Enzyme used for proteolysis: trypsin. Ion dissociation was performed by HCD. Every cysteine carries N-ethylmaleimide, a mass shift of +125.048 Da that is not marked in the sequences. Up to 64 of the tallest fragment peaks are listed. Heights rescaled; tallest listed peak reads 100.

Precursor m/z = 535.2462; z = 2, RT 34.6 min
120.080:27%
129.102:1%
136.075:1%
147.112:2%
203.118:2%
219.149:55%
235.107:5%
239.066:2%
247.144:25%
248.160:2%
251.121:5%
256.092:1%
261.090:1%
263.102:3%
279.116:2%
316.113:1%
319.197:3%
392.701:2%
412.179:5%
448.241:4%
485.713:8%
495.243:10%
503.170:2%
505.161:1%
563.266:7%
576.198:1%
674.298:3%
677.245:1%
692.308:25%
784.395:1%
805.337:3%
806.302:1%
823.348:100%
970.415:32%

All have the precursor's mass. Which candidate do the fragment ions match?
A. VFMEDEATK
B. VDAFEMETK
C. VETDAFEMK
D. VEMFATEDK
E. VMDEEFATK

A: VFMEDEATK.

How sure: 0.99
Marked peaks: 120.080: imm F, 129.102: y1-H2O, 147.112: y1, 219.149: a2, 247.144: b2, 248.160: y2, 251.121: int FM-CO, 261.090: int ME, 279.116: int FM, 316.113: int DEA, 319.197: y3, 412.179: y7^2, 448.241: y4, 485.713: y8^2, 505.161: int MEDE, 563.266: y5, 674.298: y6-H2O, 692.308: y6, 805.337: y7-H2O, 823.348: y7, 970.415: y8